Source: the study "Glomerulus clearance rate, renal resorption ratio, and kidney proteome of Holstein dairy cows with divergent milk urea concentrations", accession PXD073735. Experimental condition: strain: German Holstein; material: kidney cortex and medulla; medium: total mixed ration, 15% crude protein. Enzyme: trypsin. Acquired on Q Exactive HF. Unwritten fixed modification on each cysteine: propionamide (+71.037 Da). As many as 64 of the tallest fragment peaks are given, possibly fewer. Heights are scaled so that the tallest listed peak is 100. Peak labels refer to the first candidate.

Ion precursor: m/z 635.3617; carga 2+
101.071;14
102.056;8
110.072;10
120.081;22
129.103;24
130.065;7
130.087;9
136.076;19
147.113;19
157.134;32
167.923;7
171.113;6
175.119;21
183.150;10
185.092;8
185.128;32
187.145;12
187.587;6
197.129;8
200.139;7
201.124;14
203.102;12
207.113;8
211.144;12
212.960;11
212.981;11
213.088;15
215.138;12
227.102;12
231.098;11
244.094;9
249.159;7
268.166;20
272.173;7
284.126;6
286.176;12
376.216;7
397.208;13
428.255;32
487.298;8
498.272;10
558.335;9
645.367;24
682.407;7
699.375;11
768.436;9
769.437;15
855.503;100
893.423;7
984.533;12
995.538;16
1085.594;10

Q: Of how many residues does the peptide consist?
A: Peptide length = 12 residues.

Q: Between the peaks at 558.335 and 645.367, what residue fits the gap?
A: The match is serine (S): gap 87.032, residue mass 87.032.

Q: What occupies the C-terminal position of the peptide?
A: That is arginine (R).

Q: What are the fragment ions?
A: 101.071 immonium Q, 102.056 immonium E, 157.134 a2, 175.119 y1, 183.150 int PL-CO, 185.128 b2, 187.145 int LT-CO, 197.129 int LT-H2O, 201.124 int LS, 203.102 int TE-CO, 211.144 int PL, 213.088 int TE-H2O, 215.138 int LT, 227.102 int EP, 231.098 int TE, 268.166 b3-H2O, 286.176 b3, 397.208 b4-H2O, 428.255 y8++, 487.298 y4, 558.335 y5, 645.367 y6, 855.503 y8, 1085.594 y10

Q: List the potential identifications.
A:
1) ALTEPLSAAQLR | 0.99

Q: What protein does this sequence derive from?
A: Cholinephosphotransferase 1 (CHPT1, Q1LZE6), residues 16 to 27.

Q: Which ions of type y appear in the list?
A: y1, y4, y5, y6, y8 and y10.

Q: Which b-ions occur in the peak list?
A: b2 and b3.

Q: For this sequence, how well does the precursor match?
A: Calculation gives m/z 635.3617, hence an error of 0.0 ppm.